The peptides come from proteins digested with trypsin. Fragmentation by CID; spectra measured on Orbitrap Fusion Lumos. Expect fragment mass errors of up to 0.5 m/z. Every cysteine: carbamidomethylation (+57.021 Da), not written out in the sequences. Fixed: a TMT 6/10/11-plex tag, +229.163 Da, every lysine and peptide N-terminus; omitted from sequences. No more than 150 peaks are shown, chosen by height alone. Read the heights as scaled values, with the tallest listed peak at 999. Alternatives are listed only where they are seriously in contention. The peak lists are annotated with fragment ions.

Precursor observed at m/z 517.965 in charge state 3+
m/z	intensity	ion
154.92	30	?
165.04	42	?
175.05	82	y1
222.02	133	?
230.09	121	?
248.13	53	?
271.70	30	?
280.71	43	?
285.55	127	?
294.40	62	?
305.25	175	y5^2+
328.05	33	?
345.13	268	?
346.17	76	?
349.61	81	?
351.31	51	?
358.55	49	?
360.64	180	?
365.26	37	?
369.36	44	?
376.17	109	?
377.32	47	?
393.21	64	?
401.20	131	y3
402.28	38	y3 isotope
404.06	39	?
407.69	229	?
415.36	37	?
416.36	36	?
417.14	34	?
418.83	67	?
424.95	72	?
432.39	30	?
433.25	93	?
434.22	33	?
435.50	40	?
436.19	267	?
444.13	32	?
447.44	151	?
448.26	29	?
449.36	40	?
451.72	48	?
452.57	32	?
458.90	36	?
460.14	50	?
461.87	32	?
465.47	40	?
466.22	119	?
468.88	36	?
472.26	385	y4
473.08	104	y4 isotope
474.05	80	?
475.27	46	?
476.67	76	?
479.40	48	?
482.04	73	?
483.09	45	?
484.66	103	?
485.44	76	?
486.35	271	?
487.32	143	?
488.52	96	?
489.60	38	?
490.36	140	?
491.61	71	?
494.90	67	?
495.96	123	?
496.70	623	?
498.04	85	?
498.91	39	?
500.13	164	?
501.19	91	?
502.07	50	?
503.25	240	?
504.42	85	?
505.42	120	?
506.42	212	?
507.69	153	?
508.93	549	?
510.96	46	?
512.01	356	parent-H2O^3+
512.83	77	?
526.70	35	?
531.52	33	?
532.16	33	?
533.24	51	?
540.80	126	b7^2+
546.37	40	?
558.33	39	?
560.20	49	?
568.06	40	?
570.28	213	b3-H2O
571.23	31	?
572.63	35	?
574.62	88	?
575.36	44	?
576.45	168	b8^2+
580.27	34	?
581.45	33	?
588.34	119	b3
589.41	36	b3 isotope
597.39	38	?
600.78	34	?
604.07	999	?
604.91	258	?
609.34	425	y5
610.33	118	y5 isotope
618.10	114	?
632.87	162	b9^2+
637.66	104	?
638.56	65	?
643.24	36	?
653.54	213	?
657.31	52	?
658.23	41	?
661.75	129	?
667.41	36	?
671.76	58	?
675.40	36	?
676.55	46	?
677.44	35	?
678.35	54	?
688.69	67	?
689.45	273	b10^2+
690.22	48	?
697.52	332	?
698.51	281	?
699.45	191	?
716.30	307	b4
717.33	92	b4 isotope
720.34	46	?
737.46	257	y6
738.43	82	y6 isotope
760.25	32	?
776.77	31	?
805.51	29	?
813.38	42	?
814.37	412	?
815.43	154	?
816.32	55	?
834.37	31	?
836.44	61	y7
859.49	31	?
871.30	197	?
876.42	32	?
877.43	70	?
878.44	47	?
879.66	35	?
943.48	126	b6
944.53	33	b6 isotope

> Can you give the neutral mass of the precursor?
Using (m/z − 1.00728) × 3, the mass is 1550.873 Da.

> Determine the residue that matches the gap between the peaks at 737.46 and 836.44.
The two peaks differ by 98.98; this matches valine (V), residue mass 99.07.

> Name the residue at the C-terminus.
R = arginine.

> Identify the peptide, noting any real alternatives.
QETQVQHALLR
Probability correct: 99%

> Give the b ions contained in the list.
b3, b4, b6, b7, b8, b9 and b10.

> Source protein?
Pericentrin (Pcnt, P48725), residues 2423 to 2433.